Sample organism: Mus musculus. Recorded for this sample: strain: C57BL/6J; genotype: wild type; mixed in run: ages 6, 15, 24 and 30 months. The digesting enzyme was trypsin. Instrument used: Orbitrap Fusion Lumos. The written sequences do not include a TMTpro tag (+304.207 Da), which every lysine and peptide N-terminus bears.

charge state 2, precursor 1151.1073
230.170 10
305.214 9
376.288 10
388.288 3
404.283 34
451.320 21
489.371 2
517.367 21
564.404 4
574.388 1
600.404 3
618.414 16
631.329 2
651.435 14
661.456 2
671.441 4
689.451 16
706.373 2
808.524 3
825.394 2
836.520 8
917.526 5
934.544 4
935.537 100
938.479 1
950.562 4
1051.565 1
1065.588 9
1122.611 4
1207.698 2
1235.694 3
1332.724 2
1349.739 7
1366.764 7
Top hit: EVW(+31.99)FFGLQYQDTK 35%; alternatively QGPWATFSAIEWDGK 25%; alternatively something unlisted 40%
Observed mass: 2300.200 Da
Ion assignments, assuming the first:
y1: 451.320
cleaved tag: 305.214